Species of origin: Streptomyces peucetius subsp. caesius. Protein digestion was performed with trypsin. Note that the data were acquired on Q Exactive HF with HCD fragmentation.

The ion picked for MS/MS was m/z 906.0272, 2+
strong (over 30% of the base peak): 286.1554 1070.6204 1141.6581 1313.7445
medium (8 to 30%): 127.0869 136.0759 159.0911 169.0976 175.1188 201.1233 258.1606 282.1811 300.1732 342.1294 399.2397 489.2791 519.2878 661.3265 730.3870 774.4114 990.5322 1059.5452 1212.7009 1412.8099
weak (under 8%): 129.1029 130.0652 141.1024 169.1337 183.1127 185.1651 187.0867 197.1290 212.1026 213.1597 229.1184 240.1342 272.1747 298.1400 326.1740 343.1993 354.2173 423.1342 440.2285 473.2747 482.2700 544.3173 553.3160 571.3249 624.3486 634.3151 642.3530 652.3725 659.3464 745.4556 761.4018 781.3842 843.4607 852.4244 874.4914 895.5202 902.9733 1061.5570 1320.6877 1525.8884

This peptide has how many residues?
17 amino acid residues.

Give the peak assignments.
141.10 is internal AP-CO, 159.09 is immonium W, 169.10 is internal AP, 169.13 is internal PV-CO, 175.12 is y1, 183.11 is internal VT-H2O, 185.17 is internal LV-CO, 197.13 is internal PV, 201.12 is internal VT, 213.16 is internal LV, 229.12 is internal VE, 240.13 is internal AAP, 258.16 is a2, 272.17 is internal WL-CO, 286.16 is b2, 300.17 is internal WL, 343.20 is internal VTAA, 399.24 is b3, 571.32 is y11++, 745.46 is y7, 874.49 is y8, 1070.62 is y10, 1141.66 is y11, 1212.70 is y12, 1313.74 is y13, 1412.81 is y14, 1525.89 is y15

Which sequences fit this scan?
VWLVTAAPVETATIIAR, probability 99%

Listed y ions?
y1, y7, y8, y10, y11, y12, y13, y14 and y15.